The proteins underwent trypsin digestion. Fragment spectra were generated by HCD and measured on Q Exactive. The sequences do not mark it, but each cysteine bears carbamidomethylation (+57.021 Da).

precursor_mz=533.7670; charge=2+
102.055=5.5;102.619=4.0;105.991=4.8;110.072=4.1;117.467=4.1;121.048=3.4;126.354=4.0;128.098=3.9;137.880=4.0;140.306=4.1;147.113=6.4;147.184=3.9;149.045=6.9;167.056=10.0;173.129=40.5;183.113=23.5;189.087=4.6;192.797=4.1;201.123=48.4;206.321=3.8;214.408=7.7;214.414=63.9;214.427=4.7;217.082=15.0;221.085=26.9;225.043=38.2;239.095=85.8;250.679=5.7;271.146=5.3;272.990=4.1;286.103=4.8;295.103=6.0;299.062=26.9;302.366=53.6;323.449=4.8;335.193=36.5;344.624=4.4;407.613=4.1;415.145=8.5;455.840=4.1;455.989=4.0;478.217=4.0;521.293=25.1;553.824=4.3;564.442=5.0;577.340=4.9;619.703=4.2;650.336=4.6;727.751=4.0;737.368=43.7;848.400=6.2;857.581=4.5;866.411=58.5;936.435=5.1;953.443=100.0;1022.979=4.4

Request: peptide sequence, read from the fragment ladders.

Converting the precursor at m/z 533.7670 (2+) to neutral mass gives 1065.519 Da.

y series, reading in from the C-terminus, initial value water plus a proton (19.018):
y1 147.113: +128.095 = K
y3 335.193: +188.080 = a gap that fits G + M, or S + T (order open)
y5 521.293: +186.100 = a gap that fits S + V (order open)
y6 650.336: +129.043 = E
y7 737.368: +87.032 = S
y8 866.411: +129.043 = E
y9 953.443: +87.032 = S
Remaining mass between the last y ion and MH+: 113.08 = L/I

Together the steps give LSESE[186.100][188.080]K, with each open stretch written as its mass. Mass does not tell L from I, so L stands for either.

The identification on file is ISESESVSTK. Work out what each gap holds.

186.100 = SV (calculated 186.100)
188.080 = ST (calculated 188.080)
The peptide's calculated mass is 1065.519 Da.

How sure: high, 99%
Fragment matches:
147.113  y1
335.193  y3
521.293  y5
650.336  y6
737.368  y7
866.411  y8
953.443  y9
201.123  b2
848.400  y8-18
183.113  b2-18
173.129  a2
189.087  internal-ST
217.082  internal-SE
102.055  immonium E